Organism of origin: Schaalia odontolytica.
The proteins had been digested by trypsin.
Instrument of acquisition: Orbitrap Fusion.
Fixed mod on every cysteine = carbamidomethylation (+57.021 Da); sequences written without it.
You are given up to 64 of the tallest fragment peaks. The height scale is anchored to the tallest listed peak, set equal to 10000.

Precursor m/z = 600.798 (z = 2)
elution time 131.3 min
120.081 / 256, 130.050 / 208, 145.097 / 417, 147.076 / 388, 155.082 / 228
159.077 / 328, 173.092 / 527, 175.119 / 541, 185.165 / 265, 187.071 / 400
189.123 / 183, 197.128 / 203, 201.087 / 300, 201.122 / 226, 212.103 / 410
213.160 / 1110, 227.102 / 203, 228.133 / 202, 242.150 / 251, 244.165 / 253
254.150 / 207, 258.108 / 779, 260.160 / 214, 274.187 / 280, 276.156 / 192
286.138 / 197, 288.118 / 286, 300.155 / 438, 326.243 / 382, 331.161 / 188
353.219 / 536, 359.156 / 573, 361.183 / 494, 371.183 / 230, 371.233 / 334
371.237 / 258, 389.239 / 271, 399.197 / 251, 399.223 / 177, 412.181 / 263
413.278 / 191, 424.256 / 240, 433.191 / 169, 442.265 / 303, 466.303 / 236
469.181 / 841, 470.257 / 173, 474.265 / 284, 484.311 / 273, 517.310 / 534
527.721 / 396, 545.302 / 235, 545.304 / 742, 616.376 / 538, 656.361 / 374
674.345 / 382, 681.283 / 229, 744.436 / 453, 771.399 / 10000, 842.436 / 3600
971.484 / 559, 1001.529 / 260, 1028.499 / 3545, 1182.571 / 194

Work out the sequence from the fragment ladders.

Precursor m/z = 600.798, charge = 2+, neutral mass = 1199.581 Da.

y ladder (C-terminus first), start = water + proton (19.018):
y1 175.119: +156.101 = R
y 361.183: +186.064 = a gap (could be W, or A + D, or E + G, in either order)
y 474.265: +113.082 = L/I
y 545.304: +71.039 = A
y 674.345: +129.041 = E
y 771.399: +97.054 = P
y 842.436: +71.037 = A
y 971.484: +129.048 = E
y 1028.499: +57.015 = G
Intact peptide (MH+) less the final y ion: 172.09 = a gap (could be A + T, in either order)

For the b series, read from the N-terminus and start from a proton (1.007):
b2 173.092: +172.085 = a gap (could be A + T, in either order)
b 359.156: +186.064 = a gap (could be W, or A + D, or E + G, in either order)

These steps get as far as (172.085 Da)GEAPEAL(186.064 Da)R, leaving the gaps open. I and L are not distinguished.

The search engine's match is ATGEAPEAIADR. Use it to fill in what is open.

AT weighs 172.085, for the gap of 172.085.
AD weighs 186.064, for the gap of 186.064.
Calculated mass 1199.578 Da; observed 1199.581 Da.

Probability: 99%
Annotated peaks:
- 771.399: y7+
- 842.436: y8+
- 1028.499: y10+
- 258.108: internal-GEA
- 545.304: y5+
- 359.156: b4+
- 971.484: y9+
- 175.119: y1+
- 173.092: b2+
- 361.183: y3+
- 300.155: internal-IAD
- 145.097: a2+
- 212.103: b3-H2O+
- 187.071: internal-GE
- 674.345: y6+
- 159.077: internal-TG
- 201.087: internal-EA
- 288.118: internal-TGE
- 474.265: y4+
- 412.181: b5-H2O+
- 155.082: b2-H2O+
- 227.102: internal-PE
- 331.161: a4+